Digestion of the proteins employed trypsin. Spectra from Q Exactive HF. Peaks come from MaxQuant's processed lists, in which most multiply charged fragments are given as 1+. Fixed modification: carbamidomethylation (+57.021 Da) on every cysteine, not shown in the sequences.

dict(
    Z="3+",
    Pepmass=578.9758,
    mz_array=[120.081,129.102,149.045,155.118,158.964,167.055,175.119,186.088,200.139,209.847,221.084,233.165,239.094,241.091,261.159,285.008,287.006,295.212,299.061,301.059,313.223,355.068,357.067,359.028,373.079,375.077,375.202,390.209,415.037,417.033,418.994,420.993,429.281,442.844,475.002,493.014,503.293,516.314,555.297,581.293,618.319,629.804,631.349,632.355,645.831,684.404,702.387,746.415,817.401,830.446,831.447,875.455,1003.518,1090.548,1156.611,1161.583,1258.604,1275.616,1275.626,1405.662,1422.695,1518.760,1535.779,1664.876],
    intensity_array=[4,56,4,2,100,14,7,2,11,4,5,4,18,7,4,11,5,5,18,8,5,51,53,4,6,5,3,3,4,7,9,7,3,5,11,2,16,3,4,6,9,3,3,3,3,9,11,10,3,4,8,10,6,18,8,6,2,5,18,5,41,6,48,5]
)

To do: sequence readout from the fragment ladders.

The 3+ precursor ion, m/z 578.9758, has neutral mass 1733.906 Da.

Reading the y ions from the C-terminus, with water plus a proton (19.018) as the start:
y1 175.119: +156.101 = R
y? 503.293: +328.174 = a gap of unknown composition
y? 618.319: +115.026 = D
y? 746.415: +128.096 = K
y? 875.455: +129.040 = E
y? 1003.518: +128.063 = Q
y? 1090.548: +87.030 = S
y? 1161.583: +71.035 = A
y? 1275.626: +114.043 = N
y? 1422.695: +147.069 = F
y? 1535.779: +113.084 = L/I
Delta (MH+ - last y): 199.13 = a gap that may be A + K (this step gives no order)

b-ion series, N-terminus onward, starting at 1.007 (a proton):
b2 200.139: +199.132 = a gap that may be A + K (this step gives no order)
b3 313.223: +113.084 = L/I

From these steps alone: [gap 199.132]LFNASQEKD[gap 328.174]R. Each L may be isoleucine.

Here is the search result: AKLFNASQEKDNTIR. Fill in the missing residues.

199.132 Da is AK, whose residues add up to 199.132.
328.174 Da is NTI, whose residues add up to 328.175.
The whole peptide comes to 1733.906 Da, against 1733.906 measured.

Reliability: 99%
Matched peaks: 175.119 = y1 | 503.293 = y4 | 618.319 = y5 | 746.415 = y6 | 875.455 = y7 | 1003.518 = y8 | 1090.548 = y9 | 1161.583 = y10 | 581.293 = y10++ | 1275.626 = y11 | 1422.695 = y12 | 1535.779 = y13 | 555.297 = y14+++ | 200.139 = b2 | 313.223 = b3 | 1258.604 = y11-NH3 | 629.804 = y11-NH3++ | 1405.662 = y12-NH3 | 1518.760 = y13-NH3 | 295.212 = b3-H2O | 375.202 = internal LFN | 120.081 = immonium F